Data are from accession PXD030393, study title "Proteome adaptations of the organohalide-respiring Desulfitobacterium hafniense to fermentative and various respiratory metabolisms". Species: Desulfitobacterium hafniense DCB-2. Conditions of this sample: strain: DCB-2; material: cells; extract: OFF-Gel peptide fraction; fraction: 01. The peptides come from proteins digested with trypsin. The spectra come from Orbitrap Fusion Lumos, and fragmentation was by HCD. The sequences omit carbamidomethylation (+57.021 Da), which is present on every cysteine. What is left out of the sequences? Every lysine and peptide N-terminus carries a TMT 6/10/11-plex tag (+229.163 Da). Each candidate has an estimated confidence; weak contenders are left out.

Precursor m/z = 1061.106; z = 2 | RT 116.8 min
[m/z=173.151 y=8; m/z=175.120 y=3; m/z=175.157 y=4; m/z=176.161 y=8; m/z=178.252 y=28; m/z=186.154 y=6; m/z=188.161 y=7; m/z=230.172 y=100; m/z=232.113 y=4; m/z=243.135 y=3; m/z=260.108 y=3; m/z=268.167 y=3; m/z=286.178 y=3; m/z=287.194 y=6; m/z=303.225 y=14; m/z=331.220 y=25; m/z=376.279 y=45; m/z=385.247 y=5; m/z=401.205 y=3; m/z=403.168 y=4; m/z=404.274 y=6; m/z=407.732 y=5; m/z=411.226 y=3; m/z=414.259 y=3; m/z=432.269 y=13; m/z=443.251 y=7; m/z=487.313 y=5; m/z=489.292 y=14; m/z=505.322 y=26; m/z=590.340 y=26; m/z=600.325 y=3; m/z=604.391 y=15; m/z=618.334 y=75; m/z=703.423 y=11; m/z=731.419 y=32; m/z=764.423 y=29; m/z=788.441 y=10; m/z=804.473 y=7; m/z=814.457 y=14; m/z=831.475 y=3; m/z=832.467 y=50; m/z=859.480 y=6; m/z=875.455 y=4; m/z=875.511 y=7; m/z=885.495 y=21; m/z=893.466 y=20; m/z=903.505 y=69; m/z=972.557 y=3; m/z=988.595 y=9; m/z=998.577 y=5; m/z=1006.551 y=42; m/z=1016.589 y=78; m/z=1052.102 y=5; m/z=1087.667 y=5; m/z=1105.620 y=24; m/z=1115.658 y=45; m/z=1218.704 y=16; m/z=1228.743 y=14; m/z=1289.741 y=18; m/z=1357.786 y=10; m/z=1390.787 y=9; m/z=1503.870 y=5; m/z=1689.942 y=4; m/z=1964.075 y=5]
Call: TTGELTALVLECVEK
Estimated confidence: 0.99
Molecular formula: C87[13C]8H163N19[15N]2O30S
Theoretical neutral mass: 2120.1805 Da
Protein match: D-amino-acid transaminase (Dhaf_4429, B8FVN2)
Location: 70-84
Measured neutral mass: 2120.197 Da
Residues the ladder does not order: none
What each peak is: whole tag 230.172, internal CV-CO 232.113, internal EL 243.135, internal CV 260.108, internal LTA-H2O 268.167, internal LTA 286.178, a1 303.225, b1 331.220, y1 376.279, internal TALV 385.247, internal TGEL 401.205, internal LEC 403.168, a2 404.274, b2-H2O 414.259, b2 432.269, y2-H2O 487.313, b3 489.292, y2 505.322, a4 590.340, b4-H2O 600.325, y3 604.391, b4 618.334, a5 703.423, b5 731.419, y4 764.423, a6 804.473, b6-H2O 814.457, b6 832.467, y5-H2O 875.455, a7 875.511, b7-H2O 885.495, y5 893.466, b7 903.505, a8 988.595, b8-H2O 998.577, y6 1006.551, b8 1016.589, prec-H2O^2+ 1052.102, a9 1087.667, y7 1105.620, b9 1115.658, y8 1218.704, b10 1228.743, y9 1289.741, b11 1357.786, y10 1390.787, y11 1503.870, y13 1689.942